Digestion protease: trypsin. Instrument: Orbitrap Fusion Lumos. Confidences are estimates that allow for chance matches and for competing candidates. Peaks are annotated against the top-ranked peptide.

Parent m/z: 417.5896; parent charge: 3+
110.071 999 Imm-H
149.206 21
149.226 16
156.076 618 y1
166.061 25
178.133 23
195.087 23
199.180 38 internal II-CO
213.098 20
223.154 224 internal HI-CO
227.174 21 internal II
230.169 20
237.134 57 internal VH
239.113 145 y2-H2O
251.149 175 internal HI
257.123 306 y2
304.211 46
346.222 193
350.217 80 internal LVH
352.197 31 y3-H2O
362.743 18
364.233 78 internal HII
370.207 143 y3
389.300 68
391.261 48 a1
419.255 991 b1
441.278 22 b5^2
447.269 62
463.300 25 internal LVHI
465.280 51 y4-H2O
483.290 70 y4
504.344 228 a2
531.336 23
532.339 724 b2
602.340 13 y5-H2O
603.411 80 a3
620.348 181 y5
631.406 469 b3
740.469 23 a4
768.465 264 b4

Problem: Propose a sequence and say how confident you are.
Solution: (tmtpro)-NLVHIITH
Estimated confidence: 99%
Lower-ranked matches: nothing close

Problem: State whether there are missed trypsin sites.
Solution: None were missed.

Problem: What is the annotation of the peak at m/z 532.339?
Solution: The ion b2 accounts for m/z 532.339: the first 2 residues (NL), charge 1+.

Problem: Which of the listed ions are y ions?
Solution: y1, y2, y3, y4 and y5.

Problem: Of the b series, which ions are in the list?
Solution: b1, b2, b3, b4 and b5.